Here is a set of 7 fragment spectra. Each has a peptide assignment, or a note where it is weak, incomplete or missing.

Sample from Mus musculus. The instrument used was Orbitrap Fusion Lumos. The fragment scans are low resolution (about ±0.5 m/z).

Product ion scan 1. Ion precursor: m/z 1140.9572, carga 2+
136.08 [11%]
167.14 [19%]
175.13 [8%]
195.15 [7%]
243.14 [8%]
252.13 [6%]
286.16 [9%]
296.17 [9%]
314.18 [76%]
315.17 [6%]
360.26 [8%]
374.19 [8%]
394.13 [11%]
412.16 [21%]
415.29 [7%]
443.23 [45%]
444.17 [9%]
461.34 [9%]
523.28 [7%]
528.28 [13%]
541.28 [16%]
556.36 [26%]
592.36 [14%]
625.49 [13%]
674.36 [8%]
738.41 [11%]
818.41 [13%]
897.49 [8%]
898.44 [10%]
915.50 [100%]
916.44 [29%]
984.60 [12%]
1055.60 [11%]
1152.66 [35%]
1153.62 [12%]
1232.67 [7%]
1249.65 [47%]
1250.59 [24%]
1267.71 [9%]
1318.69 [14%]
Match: S(+79.97)PFEIIS(+79.97)PPAS(+79.97)PPEMTGQR
Assignment confidence: 99%
Bond coverage: 10 of 18
Protein: Microtubule-associated protein 1A (Map1a, Q9QYR6)
Order not fixed by the main ion series: S1-F3, I5-S7, P9-S11, P13-E14, G17-Q18
What each peak is:
136.08 [11%] ?
167.14 [19%] b2-H3PO4
175.13 [8%] y1
195.15 [7%] ?
243.14 [8%] ?
252.13 [6%] ?
286.16 [9%] y2-NH3
296.17 [9%] ?
314.18 [76%] b3-H3PO4
315.17 [6%] ?
360.26 [8%] y3
374.19 [8%] ?
394.13 [11%] b3-H2O
412.16 [21%] b3
415.29 [7%] ?
443.23 [45%] b4-H3PO4
444.17 [9%] b4-H3PO4 isotope
461.34 [9%] y4
523.28 [7%] b4-H2O
528.28 [13%] y10-H3PO4++
541.28 [16%] b4
556.36 [26%] b5-H3PO4
592.36 [14%] y5
625.49 [13%] y12-H3PO4++
674.36 [8%] y12++
738.41 [11%] ?
818.41 [13%] y7
897.49 [8%] y8-H2O
898.44 [10%] y8-NH3
915.50 [100%] y8
916.44 [29%] ?
984.60 [12%] y9-H3PO4
1055.60 [11%] y10-H3PO4
1152.66 [35%] y11-H3PO4
1153.62 [12%] ?
1232.67 [7%] y11-H2O
1249.65 [47%] y12-H3PO4
1250.59 [24%] y11
1267.71 [9%] ?
1318.69 [14%] ?

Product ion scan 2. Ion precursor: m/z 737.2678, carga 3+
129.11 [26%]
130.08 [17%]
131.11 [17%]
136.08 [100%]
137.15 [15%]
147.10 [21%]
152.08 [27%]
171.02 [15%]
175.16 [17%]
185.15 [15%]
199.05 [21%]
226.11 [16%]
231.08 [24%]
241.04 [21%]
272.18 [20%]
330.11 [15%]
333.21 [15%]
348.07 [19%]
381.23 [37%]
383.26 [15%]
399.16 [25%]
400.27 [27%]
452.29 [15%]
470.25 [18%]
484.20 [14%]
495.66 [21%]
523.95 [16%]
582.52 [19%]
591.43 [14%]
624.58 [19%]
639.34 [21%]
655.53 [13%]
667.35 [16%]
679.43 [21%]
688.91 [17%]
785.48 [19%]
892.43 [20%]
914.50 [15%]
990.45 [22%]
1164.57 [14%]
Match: unidentified

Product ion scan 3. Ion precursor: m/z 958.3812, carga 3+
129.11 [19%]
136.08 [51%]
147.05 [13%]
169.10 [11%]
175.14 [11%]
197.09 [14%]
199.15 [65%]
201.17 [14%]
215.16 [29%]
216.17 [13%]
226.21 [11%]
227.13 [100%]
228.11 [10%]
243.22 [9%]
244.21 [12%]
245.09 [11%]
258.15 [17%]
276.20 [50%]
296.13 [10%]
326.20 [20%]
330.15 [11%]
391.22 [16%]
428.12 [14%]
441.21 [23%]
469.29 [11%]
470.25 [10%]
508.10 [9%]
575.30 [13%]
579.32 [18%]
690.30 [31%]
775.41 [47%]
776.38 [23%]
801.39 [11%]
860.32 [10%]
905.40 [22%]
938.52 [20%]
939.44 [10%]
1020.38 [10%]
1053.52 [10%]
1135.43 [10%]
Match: unassigned

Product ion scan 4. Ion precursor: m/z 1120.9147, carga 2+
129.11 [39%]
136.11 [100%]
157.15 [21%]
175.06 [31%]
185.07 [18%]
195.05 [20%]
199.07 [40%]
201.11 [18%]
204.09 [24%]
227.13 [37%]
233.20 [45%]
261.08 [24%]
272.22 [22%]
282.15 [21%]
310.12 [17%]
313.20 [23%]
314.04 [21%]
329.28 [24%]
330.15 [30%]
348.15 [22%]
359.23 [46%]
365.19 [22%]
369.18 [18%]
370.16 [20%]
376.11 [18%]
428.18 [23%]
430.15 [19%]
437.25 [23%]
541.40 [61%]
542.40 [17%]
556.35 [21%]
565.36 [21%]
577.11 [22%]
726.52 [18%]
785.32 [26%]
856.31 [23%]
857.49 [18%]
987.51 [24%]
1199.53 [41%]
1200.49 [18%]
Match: no confident match

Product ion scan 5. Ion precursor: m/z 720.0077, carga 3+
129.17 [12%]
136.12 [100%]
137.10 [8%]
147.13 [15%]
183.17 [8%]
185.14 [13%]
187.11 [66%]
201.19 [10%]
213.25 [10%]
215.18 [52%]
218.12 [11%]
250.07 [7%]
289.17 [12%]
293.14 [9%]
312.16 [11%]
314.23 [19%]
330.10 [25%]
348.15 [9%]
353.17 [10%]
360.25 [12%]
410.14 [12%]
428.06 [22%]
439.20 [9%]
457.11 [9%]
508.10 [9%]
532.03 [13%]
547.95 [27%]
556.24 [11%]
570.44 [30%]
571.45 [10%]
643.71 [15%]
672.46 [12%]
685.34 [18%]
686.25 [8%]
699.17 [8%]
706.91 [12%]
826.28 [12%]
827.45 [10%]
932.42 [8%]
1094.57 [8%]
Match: unknown

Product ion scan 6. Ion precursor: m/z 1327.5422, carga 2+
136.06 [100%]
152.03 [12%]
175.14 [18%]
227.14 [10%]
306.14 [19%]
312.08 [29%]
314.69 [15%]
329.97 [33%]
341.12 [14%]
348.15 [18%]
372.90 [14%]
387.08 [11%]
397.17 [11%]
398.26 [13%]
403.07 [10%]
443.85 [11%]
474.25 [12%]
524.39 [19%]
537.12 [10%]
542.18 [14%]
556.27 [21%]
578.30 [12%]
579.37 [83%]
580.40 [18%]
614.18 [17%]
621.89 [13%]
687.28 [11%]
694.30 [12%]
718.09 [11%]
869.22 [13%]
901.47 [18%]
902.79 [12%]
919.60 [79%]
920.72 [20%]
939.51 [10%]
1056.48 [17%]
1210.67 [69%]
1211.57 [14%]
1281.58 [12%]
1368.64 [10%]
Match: unidentified

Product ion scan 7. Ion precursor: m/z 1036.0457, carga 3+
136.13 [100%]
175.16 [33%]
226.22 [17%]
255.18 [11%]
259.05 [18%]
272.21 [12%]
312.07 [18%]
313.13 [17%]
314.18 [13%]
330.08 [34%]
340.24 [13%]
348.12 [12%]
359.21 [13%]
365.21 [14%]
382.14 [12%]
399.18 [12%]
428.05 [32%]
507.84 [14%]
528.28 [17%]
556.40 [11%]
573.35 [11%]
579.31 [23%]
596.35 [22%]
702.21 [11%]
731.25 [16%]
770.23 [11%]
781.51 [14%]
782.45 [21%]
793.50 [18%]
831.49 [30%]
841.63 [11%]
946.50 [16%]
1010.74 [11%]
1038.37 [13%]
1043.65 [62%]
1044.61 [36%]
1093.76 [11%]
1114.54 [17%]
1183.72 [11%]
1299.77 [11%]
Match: unidentified